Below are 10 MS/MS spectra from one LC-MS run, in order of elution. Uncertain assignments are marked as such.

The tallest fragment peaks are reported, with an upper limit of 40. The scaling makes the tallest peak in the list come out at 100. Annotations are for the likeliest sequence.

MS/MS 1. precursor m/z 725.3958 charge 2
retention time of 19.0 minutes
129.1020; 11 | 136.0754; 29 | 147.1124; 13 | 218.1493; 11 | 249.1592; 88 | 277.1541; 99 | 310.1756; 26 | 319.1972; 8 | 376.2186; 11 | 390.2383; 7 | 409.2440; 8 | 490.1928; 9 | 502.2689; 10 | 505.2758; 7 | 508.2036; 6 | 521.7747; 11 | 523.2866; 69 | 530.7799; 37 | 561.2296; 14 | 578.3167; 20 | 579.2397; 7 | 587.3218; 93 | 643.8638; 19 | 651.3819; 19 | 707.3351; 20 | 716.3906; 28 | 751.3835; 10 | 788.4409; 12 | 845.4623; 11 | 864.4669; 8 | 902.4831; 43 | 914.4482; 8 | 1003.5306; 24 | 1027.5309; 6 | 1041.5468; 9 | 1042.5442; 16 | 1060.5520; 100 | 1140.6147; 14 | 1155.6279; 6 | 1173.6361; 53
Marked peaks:
147.1124: y1 +K
310.1756: y2 +Y
409.2440: y3 +V
651.3819: y5 +GK(+57.02)
788.4409: y6 +H
845.4623: y7 +G
902.4831: y8 +G
1003.5306: y9 +T
502.2689: y9(2+)
1060.5520: y10 +G
530.7799: y10(2+)
1173.6361: y11 +I
587.3218: y11(2+)
643.8638: y12(2+) +L
277.1541: b2 +YL
390.2383: b3 +I
1041.5468: b10
1140.6147: b11 +V
129.1020: y1-H2O
1042.5442: y10-H2O
521.7747: y10-H2O(2+)
1155.6279: y11-H2O
578.3167: y11-H2O(2+)
249.1592: a2
716.3906: precursor-H2O(2+)
505.2758: GK(+57.02)VY internal
136.0754: Y immonium
Likeliest peptide: YLIGTGGHGK(+57.02)VYK (prob. 70%); alternatively anything else (prob. 30%)

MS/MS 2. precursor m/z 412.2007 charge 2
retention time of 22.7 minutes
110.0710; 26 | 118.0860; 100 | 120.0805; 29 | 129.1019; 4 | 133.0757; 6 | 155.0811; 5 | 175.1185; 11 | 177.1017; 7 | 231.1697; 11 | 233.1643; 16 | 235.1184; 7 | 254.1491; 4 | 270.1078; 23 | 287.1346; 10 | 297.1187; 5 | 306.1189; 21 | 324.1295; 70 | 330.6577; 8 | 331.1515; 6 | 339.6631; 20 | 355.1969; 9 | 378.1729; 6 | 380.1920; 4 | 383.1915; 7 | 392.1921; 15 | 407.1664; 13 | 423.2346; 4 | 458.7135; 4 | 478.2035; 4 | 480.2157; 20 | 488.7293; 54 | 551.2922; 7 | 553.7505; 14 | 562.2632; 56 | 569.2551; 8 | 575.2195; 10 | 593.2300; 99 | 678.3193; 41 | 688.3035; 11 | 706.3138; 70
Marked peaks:
118.0860: y1 +V
231.1697: y2 +L
324.1295: b3 +GEH
478.2035: b5 +PG
593.2300: b6 +D
297.1187: b6(2+)
706.3138: b7 +L
306.1189: b3-H2O
575.2195: b6-H2O
688.3035: b7-H2O
678.3193: a7
155.0811: PG internal
235.1184: HP internal
270.1078: PGD internal
383.1915: PGDL internal
407.1664: HPGD internal
110.0710: H immonium
Likeliest peptide: GEHPGDLV (prob. 95%)
PTMs: none; Mass error: -0.4 ppm; Share of listed intensity explained: 62%; Bond coverage: 4 of 7; Termini: one end was not made by the enzyme

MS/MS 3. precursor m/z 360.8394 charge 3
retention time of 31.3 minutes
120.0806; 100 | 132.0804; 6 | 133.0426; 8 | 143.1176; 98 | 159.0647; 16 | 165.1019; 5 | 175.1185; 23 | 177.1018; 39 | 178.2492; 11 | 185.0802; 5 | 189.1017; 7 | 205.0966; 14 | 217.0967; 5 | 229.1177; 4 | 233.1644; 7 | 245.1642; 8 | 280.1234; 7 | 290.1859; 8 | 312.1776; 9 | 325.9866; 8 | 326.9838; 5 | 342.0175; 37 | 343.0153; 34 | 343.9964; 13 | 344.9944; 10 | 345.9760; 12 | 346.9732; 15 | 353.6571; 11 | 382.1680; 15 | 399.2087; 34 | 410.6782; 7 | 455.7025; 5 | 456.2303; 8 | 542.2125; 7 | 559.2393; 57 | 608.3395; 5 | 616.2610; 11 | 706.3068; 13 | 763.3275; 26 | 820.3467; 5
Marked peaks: none made
Likeliest peptide: none found

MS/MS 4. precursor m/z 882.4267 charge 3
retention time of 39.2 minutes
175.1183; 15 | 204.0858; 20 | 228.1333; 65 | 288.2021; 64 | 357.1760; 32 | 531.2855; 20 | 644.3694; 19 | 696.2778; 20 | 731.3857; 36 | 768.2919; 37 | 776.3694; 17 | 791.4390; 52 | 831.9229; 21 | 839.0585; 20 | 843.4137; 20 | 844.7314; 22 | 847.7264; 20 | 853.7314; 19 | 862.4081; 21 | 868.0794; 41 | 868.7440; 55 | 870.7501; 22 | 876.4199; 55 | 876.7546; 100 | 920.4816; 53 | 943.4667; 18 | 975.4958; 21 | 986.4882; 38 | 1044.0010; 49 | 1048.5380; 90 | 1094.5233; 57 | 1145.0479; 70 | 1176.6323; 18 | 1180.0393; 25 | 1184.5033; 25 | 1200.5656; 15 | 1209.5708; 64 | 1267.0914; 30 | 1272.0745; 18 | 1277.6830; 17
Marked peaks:
175.1183: y1 +R
288.2021: y2 +I
531.2855: y4 +NE
644.3694: y5 +L
791.4390: y6 +F
920.4816: y7 +E
1048.5380: y8 +Q
1176.6323: y9 +K
1277.6830: y10 +T
731.3857: y12(2+) +PS
831.9229: y14(2+) +SN
975.4958: y17(2+) +SSI
1044.0010: y18(2+) +D(+21.98)
1094.5233: y19(2+) +T
1145.0479: y20(2+) +T
1209.5708: y21(2+) +E
844.7314: y22(3+) +N
228.1333: b2 +LN
357.1760: b3 +E
696.2778: b6 +TTD(+21.98)
1184.5033: b11
1200.5656: y21-H2O(2+)
876.4199: precursor-H2O(3+)
876.7546: precursor-NH3(3+)
Likeliest peptide: LNETTDSSISNPSTKQEFLNEIR with a sodium ion in place of a proton (+21.982 Da); the site is not settled (prob. 90%)

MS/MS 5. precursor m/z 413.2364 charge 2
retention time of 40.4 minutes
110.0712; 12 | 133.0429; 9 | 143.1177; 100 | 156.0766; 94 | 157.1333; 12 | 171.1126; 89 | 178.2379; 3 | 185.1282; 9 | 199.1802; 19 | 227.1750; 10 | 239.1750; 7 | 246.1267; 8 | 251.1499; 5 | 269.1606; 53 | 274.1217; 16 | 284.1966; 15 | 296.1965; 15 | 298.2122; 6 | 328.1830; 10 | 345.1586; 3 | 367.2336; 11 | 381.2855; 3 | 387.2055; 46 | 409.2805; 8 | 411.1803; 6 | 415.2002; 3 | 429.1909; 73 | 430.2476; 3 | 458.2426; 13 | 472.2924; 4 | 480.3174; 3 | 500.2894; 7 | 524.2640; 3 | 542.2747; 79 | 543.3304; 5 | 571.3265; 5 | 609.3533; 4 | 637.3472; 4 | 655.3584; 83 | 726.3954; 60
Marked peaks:
156.0766: y1 +H
269.1606: y2 +L
429.1909: y3 +C(+57.02)
542.2747: y4 +L
655.3584: y5 +L
328.1830: y5(2+)
726.3954: y6 +A
171.1126: b2 +VA
284.1966: b3 +L
251.1499: y2-H2O
411.1803: y3-H2O
524.2640: y4-H2O
143.1177: a2
157.1333: AL-CO internal
185.1282: AL internal
199.1802: LL-CO internal
227.1750: LL internal
246.1267: LC(+57.02)-CO internal
274.1217: LC(+57.02) internal
298.2122: ALL internal
387.2055: LLC(+57.02) internal
458.2426: ALLC(+57.02) internal
500.2894: LLC(+57.02)L internal
110.0712: H immonium
133.0429: C(cam) immonium
Likeliest peptide: VALLC(+57.02)LH (prob. 99%)
PTMs: carbamidomethylation on C5; Mass error: +0.5 ppm; Share of listed intensity explained: 91%; Bond coverage: 6 of 6; Termini: one end was not made by the enzyme

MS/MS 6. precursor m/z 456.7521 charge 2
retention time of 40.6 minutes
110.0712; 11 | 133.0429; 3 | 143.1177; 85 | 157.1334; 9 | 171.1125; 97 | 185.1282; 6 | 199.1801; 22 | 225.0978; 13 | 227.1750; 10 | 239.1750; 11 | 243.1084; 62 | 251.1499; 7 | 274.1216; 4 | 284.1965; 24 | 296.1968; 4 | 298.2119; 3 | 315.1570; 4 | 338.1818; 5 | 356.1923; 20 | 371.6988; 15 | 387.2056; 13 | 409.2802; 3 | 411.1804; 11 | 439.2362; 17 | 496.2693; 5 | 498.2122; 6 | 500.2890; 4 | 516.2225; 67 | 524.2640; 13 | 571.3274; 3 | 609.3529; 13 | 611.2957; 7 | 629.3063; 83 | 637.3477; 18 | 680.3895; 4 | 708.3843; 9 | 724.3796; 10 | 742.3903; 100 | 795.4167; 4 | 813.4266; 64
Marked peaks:
243.1084: y2 +HS
356.1923: y3 +L
516.2225: y4 +C(+57.02)
629.3063: y5 +L
315.1570: y5(2+)
742.3903: y6 +L
371.6988: y6(2+)
813.4266: y7 +A
171.1125: b2 +VA
284.1965: b3 +L
225.0978: y2-H2O
338.1818: y3-H2O
498.2122: y4-H2O
611.2957: y5-H2O
724.3796: y6-H2O
795.4167: y7-H2O
143.1177: a2
157.1334: AL-CO internal
185.1282: AL internal
199.1801: LL-CO internal
227.1750: LL internal
251.1499: LH internal
274.1216: LC(+57.02) internal
298.2119: ALL internal
387.2056: LLC(+57.02) internal
411.1804: C(+57.02)LH internal
500.2890: LLC(+57.02)L internal
524.2640: LC(+57.02)LH internal
110.0712: H immonium
133.0429: C(cam) immonium
Likeliest peptide: VALLC(+57.02)LHS (prob. 99%)
PTMs: carbamidomethylation on C5; Mass error: -0.2 ppm; Share of listed intensity explained: 90%; Bond coverage: 6 of 7; Termini: one end was not made by the enzyme

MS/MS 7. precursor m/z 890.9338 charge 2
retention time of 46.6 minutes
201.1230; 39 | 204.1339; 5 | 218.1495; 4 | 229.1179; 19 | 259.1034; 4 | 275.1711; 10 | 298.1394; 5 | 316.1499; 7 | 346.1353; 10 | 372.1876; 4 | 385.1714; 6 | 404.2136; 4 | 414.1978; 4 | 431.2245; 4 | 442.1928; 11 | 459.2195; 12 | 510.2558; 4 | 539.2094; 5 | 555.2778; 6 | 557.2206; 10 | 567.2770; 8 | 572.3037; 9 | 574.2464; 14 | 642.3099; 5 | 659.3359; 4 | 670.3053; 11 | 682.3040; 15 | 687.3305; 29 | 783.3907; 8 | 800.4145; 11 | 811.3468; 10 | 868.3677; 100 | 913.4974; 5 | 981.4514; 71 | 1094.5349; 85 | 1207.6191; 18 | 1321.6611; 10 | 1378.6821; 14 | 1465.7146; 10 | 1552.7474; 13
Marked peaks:
204.1339: y1 +K(+57.02)
275.1711: y2 +A
404.2136: y3 +E
567.2770: y4 +Y
682.3040: y5 +D
811.3468: y6 +E
868.3677: y7 +G
981.4514: y8 +L
1094.5349: y9 +L
1207.6191: y10 +I
1321.6611: y11 +N
1378.6821: y12 +G
1465.7146: y13 +S
1552.7474: y14 +S
229.1179: b2 +DI
316.1499: b3 +S
574.2464: b6 +SGN
687.3305: b7 +I
800.4145: b8 +L
913.4974: b9 +L
298.1394: b3-H2O
385.1714: b4-H2O
442.1928: b5-H2O
557.2206: b6-NH3
670.3053: b7-NH3
783.3907: b8-NH3
201.1230: a2
659.3359: a7
259.1034: SGN internal
346.1353: SSGN internal
372.1876: SGNI internal
Likeliest peptide: DISSGNILLGEDYEAK(+57.02) (prob. 45%); alternatively DISSGNILLGEDYE(+57.02)AK (prob. 25%); alternatively anything else (prob. 30%)
Localization is not certain.

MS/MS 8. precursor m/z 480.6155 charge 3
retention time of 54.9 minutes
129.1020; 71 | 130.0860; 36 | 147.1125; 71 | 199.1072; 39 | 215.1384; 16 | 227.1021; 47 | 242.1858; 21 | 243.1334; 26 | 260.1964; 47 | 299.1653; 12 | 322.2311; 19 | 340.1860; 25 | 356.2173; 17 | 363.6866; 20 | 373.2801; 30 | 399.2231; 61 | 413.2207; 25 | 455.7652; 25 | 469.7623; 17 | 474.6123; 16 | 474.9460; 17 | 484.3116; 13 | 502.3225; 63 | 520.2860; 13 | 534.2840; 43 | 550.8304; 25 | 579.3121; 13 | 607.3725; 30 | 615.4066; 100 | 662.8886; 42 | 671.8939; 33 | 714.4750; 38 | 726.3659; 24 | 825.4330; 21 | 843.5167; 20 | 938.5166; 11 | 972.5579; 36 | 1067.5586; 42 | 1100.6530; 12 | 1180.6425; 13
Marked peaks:
147.1125: y1 +K
260.1964: y2 +L
373.2801: y3 +I
502.3225: y4 +E
615.4066: y5 +L
714.4750: y6 +V
843.5167: y7 +E
972.5579: y8 +E
1100.6530: y9 +K
550.8304: y9(2+)
607.3725: y10(2+) +I
671.8939: y11(2+) +E
227.1021: b2 +PE
340.1860: b3 +I
299.1653: b5(2+) +KE
726.3659: b6 +E
363.6866: b6(2+)
825.4330: b7 +V
413.2207: b7(2+)
938.5166: b8 +L
469.7623: b8(2+)
1067.5586: b9 +E
534.2840: b9(2+)
1180.6425: b10 +I
129.1020: y1-H2O
130.0860: y1-NH3
242.1858: y2-H2O
484.3116: y4-H2O
662.8886: y11-H2O(2+)
579.3121: b5-H2O
199.1072: a2
474.6123: precursor-H2O(3+)
215.1384: EI-CO internal
243.1334: EI internal
356.2173: LEI internal
474.9460: precursor-H2O(3+) iso1
Likeliest peptide: PEIKEEVLEILK (prob. 99%)
PTMs: none; Mass error: -2.5 ppm; Share of listed intensity explained: 91%; Bond coverage: 11 of 11; Termini: one end was not made by the enzyme

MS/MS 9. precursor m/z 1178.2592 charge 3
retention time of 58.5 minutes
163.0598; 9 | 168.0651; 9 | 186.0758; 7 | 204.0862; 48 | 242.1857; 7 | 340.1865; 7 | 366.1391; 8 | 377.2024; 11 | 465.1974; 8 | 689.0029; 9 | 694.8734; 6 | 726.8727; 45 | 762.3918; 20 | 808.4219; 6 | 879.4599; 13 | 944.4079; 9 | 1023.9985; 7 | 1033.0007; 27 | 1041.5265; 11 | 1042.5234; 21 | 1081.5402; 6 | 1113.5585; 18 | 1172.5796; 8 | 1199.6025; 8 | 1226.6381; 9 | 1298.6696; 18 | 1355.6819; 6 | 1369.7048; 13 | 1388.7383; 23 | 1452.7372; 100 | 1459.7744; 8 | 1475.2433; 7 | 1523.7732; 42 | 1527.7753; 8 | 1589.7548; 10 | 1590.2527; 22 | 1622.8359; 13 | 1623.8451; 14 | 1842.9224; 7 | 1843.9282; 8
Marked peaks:
377.2024: y3 +TEK
808.4219: y6 +M(+15.99)K(+57.02)V
879.4599: y7 +A
1042.5234: y8 +Y
1113.5585: y9 +A
1226.6381: y10 +L
1355.6819: y11 +E
1452.7372: y12 +P
726.8727: y12(2+)
1523.7732: y13 +A
762.3918: y13(2+)
1622.8359: y14 +V
1842.9224: y16 +GY
1589.7548: y29(2+)
1041.5265: b9
1199.6025: b11 +SA
1298.6696: b12 +V
1369.7048: b13 +A
1527.7753: b15 +GT
1388.7383: y12-CH4SO
694.8734: y12-CH4SO(2+)
1459.7744: y13-CH4SO
1172.5796: precursor-NH3(3+)
242.1857: LK internal
340.1865: PEL internal
1590.2527: y29(2+) iso1
1623.8451: y14 iso1
1843.9282: y16 iso1
Likeliest peptide: LLKPDSSNWSAVAGTYGYVAPELAYAM(+15.99)K(+57.02)VTEK (prob. 70%); alternatively anything else (prob. 30%)

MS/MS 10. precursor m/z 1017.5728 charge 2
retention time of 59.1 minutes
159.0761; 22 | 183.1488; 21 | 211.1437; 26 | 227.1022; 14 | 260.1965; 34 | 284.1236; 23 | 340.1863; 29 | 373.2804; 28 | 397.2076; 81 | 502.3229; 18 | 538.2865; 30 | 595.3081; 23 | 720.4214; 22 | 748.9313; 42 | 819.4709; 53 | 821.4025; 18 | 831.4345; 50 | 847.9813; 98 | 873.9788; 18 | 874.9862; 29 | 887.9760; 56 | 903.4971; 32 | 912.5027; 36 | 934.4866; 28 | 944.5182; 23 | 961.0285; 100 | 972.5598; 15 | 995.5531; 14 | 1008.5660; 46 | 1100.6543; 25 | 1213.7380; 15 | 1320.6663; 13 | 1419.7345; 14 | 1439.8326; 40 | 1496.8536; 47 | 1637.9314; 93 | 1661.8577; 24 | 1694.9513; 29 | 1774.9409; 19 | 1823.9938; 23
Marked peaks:
260.1965: y2 +LK
373.2804: y3 +I
502.3229: y4 +E
972.5598: y8
1100.6543: y9 +K
1213.7380: y10 +I
1439.8326: y12 +PE
720.4214: y12(2+)
1637.9314: y14 +PT
819.4709: y14(2+)
1823.9938: y15 +E(+57.02)
912.5027: y15(2+)
961.0285: y16(2+) +P
211.1437: b2 +LP
397.2076: b3 +E(+57.02)
595.3081: b5 +PT
821.4025: b7 +PE
934.4866: b8 +I
1320.6663: b11 +KEE
1419.7345: b12 +V
1661.8577: b14 +LE
831.4345: b14(2+)
1774.9409: b15 +I
887.9760: b15(2+)
944.5182: b16(2+) +L
903.4971: y15-H2O(2+)
183.1488: a2
1008.5660: precursor-H2O(2+)
227.1022: PE internal
284.1236: PE(+57.02) internal
340.1863: PEI internal
538.2865: PTPEI internal
Likeliest peptide: LPE(+57.02)PTPEIKEEVLEILK (prob. 65%); alternatively LPEPTPE(+57.02)IKEEVLEILK (prob. 5%); alternatively anything else (prob. 30%)
Localization is not certain.

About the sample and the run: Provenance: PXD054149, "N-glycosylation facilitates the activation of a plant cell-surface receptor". Sample origin: Arabidopsis thaliana. Sample conditions: material: seedlings, MIK2-HA gel band; genotype: 35S::MIK2-HA overexpression; time: 2 weeks; medium: 1/2 MS plates; extract: anti-HA immunoprecipitation, in-gel trypsin digest. The proteins were cleaved with trypsin. The instrument in this experiment was Orbitrap Fusion Lumos; ions were fragmented by HCD.